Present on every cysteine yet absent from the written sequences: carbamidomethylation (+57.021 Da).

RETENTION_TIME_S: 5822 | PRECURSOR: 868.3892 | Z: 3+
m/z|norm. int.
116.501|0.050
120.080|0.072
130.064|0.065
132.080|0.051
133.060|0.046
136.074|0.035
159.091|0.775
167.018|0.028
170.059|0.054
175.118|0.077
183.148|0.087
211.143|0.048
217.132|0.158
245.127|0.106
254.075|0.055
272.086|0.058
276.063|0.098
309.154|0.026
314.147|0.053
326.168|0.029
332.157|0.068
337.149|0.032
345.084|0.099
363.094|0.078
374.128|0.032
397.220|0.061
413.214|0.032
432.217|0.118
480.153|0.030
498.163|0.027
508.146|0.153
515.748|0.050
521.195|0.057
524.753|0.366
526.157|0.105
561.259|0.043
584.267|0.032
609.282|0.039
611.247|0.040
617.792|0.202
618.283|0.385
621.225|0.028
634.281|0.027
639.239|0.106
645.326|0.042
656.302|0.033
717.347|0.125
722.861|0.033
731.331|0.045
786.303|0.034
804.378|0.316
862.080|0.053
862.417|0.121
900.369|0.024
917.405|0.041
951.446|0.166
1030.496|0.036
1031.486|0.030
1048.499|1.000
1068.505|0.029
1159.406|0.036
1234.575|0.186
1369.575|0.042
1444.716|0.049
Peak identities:
mz,ion
175.118,y1+
432.217,y4+
561.259,y5+
618.283,y6+
717.347,y7+
804.378,y8+
951.446,y9+
1048.499,y10+
524.753,y10++
1234.575,y11+
617.792,y11++
1444.716,y13+
722.861,y13++
276.063,b2+
363.094,b3+
526.157,b4+
639.239,b5+
786.303,b6+
1369.575,b12+
1030.496,y10-H2O+
515.748,y10-H2O++
609.282,y11-NH3++
345.084,b3-H2O+
508.146,b4-H2O+
621.225,b5-H2O+
498.163,a4+
611.247,a5+
183.148,int PI-CO
211.143,int PI
217.132,int PF-CO
245.127,int PF
314.147,int PFS-H2O
326.168,int DPI
332.157,int PFS
374.128,int NGSD
397.220,int PIW
120.080,imm(F)
136.074,imm(Y)
159.091,imm(W)
Top candidate: DCSYIFNGSDPIWPFSVGEGAER
Confidence: 0.99
Close rivals: nothing close
Elemental formula: C116H163N29O38S
Calculated monoisotopic mass: 2602.1435 Da
Error: +0.9 ppm
From protein: MICOS complex subunit MIC10 (Mp_6g05840, A0AAF6BNZ3)
Position in protein: 67-89
Residues whose order the peaks leave open: D1-C2, N7-D10, P11-I12, G20-E22

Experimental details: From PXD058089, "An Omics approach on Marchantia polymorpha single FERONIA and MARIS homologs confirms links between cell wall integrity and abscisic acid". The sample was sourced from Marchantia polymorpha. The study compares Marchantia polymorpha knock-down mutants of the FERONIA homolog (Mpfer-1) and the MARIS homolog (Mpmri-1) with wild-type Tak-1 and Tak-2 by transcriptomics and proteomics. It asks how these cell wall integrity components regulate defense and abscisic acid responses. The sample: run type: fraction series; material: thallus with rhizoids; pooled conditions: Tak-1, Tak-2, Mpfer-1, Mpmri-1; extract: strong cation exchange fractionation; fraction: SCX fraction 7. Proteins were cut into peptides with trypsin. Fragmentation: HCD; instrument: Q Exactive Plus.